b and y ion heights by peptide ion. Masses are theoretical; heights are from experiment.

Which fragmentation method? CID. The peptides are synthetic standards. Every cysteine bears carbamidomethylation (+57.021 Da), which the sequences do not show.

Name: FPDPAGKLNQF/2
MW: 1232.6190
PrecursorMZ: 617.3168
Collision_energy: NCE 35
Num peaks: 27
245.128 9 b2
294.145 4 y2
325.187 1 y5^2+
357.184 1 b7^2+
360.155 66 b3
389.216 1 y7^2+
408.188 3 y3
413.727 2 b8^2+
437.743 21 y8^2+
457.208 3 b4
470.748 4 b9^2+
495.256 15 y9^2+
521.272 7 y4
528.245 15 b5
534.777 24 b10^2+
543.783 57 y10^2+
585.267 7 b6
649.367 4 y5
706.388 15 y6
713.362 10 b7
777.425 8 y7
826.446 6 b8
874.478 100 y8
940.489 13 b9
989.505 28 y9
1068.547 3 b10
1086.558 3 y10

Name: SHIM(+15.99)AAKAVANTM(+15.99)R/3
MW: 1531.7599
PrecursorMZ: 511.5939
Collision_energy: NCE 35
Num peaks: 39
175.119 1 y1
212.105 2 y3^2+
225.098 31 b2
269.126 1 y4^2+
278.631 1 b5^2+
304.645 1 y5^2+
314.150 1 b6^2+
322.154 1 y2
338.182 12 b3
354.179 1 y6^2+
378.197 2 b7^2+
389.697 2 y7^2+
413.716 18 b8^2+
423.202 6 y3
453.745 6 y8^2+
463.250 21 b9^2+
485.218 8 b4
489.263 6 y9^2+
498.768 15 b10^2+
524.782 4 y10^2+
537.245 20 y4
555.790 1 b11^2+
556.255 4 b5
598.300 38 y11^2+
606.314 2 b12^2+
608.282 40 y5
627.292 18 b6
654.842 100 y12^2+
679.831 1 b13^2+
707.350 15 y6
723.371 1 y13^2+
755.387 8 b7
778.388 11 y7
826.424 4 b8
906.483 1 y8
925.492 1 b9
977.520 1 y9
996.530 1 b10
1048.557 1 y10

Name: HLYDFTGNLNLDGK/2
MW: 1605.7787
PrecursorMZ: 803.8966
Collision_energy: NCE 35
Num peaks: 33
251.150 27 b2
319.161 6 y3
387.211 1 y7^2+
414.214 8 b3
432.245 6 y4
466.246 1 y9^2+
529.241 22 b4
531.256 1 b9^2+
539.780 1 y10^2+
546.288 11 y5
588.278 1 b10^2+
597.293 1 y11^2+
659.372 6 y6
676.309 14 b5
678.825 1 y12^2+
702.333 1 b12^2+
730.844 1 b13^2+
735.367 3 y13^2+
773.415 6 y7
777.357 12 b6
830.437 21 y8
834.378 4 b7
931.484 28 y9
948.421 9 b8
1061.505 15 b9
1078.553 35 y10
1175.548 9 b10
1193.580 33 y11
1288.632 10 b11
1356.643 100 y12
1403.659 23 b12
1460.680 2 b13
1469.727 11 y13